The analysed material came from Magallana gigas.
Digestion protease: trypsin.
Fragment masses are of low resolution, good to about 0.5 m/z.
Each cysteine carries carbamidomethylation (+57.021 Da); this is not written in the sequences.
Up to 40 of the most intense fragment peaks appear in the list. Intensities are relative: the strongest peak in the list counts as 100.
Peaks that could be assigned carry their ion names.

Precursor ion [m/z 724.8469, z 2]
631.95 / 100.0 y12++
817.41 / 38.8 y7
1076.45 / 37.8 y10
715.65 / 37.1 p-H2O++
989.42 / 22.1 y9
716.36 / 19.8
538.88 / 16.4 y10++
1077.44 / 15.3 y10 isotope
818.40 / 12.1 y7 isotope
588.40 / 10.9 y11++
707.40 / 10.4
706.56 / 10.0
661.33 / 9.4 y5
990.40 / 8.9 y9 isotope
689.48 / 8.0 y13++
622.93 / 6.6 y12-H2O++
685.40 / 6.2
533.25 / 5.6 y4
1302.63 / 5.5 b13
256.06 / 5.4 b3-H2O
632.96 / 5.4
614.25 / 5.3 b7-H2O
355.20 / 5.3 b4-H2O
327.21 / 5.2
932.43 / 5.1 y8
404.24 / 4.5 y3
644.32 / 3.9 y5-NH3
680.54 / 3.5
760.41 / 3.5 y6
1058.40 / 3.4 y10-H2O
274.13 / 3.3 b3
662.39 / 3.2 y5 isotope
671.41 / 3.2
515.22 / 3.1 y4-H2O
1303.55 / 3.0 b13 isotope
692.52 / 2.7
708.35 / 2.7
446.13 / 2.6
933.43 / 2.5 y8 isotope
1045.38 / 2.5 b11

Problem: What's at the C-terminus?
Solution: K = lysine.

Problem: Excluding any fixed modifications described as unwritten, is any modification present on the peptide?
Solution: No, nothing to report.

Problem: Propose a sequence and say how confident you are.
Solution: ADSVSGDGVQEKEK (99%)

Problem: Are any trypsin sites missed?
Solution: The sequence shows 1: after K12.

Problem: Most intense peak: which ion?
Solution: mz=631.95; ion=y12++; description=the last 12 residues (SVSGDGVQEKEK), charge 2+

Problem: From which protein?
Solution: RING-type E3 ubiquitin transferase (A0A8W8KD57), residues 1151 to 1164; it is shared, with other genes numbering 1.